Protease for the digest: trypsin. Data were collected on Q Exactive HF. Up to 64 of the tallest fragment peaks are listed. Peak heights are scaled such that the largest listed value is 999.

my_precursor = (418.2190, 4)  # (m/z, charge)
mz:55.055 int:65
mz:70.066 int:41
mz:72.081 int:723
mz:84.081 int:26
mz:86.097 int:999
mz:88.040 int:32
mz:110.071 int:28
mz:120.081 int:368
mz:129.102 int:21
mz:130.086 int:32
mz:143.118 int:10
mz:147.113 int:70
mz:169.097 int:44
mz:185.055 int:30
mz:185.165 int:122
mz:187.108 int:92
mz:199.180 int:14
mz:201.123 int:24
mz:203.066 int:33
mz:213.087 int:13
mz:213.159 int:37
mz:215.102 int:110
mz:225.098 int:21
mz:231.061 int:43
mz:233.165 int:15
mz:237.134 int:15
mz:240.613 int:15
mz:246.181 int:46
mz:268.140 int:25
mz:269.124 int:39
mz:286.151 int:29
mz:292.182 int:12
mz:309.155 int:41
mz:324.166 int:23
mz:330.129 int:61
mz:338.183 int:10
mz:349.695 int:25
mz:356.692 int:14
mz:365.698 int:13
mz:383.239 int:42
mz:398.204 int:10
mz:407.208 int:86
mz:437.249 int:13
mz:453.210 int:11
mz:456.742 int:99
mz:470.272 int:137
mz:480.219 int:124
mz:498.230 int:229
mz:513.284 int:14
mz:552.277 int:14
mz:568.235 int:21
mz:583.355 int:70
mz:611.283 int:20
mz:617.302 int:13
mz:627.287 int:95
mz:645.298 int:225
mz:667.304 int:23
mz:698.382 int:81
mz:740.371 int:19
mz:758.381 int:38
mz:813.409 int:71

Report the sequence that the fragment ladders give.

The precursor ion at m/z 418.2190 carries charge 4+, so its neutral mass is 1668.847 Da.

y series, read from the C-terminus, starting from water plus a proton (19.018):
y1 147.113: +128.095 = K
y2 246.181: +99.068 = V
y3 383.239: +137.058 = H
y4 470.272: +87.033 = S
y5 583.355: +113.083 = L/I
y6 698.382: +115.027 = D
y7 813.409: +115.027 = D
Step from the last y ion to MH+: 856.45 = an open gap

Starting from a proton (1.007), the b series reads from the N-terminus:
b2 286.151: +285.144 = a gap that may be E + R, or V + W (this step gives no order)
b4 498.230: +212.079 = a gap that may be D + P (this step gives no order)
b5 645.298: +147.068 = F
b6 758.381: +113.083 = L/I

Given the precursor mass, the b ion at 758.381 and the y ion at 813.409 break bonds that are 99.07 apart: V

Putting the steps together: [285.144 Da][212.079 Da]FLVDDLSHVK. This is not a full sequence. Mass does not tell L from I, so L stands for either.

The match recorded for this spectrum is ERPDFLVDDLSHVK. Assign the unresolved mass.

The gap of 285.144 is ER, calculated 285.144.
The gap of 212.079 is PD, calculated 212.080.
Total: 1668.847 Da calculated, 1668.847 Da from the precursor.

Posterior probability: 99%
Fragment annotation: imm P at 70.066 | imm V at 72.081 | imm K-NH3 at 84.081 | imm L/I at 86.097 | imm D at 88.040 | imm H at 110.071 | imm F at 120.081 | y1-H2O at 129.102 | y1-NH3 at 130.086 | y1 at 147.113 | LV-CO internal at 185.165 | VD-CO internal at 187.108 | LS internal at 201.123 | DD-CO internal at 203.066 | PD internal at 213.087 | LV internal at 213.159 | VD internal at 215.102 | SH internal at 225.098 | DD internal at 231.061 | HV internal at 237.134 | b4-H2O++ at 240.613 | y2 at 246.181 | b2-H2O at 268.140 | b2-NH3 at 269.124 | b2 at 286.151 | y5++ at 292.182 | SHV internal at 324.166 | VDD internal at 330.129 | LSH internal at 338.183 | y6++ at 349.695 | y3 at 383.239 | y7-H2O++ at 398.204 | y7++ at 407.208 | LSHV internal at 437.249 | DLSH internal at 453.210 | y8++ at 456.742 | y4 at 470.272 | b4-H2O at 480.219 | b4 at 498.230 | y9++ at 513.284 | y5 at 583.355 | a5 at 617.302 | b5-H2O at 627.287 | b5 at 645.298 | y6 at 698.382 | b6-H2O at 740.371 | b6 at 758.381 | y7 at 813.409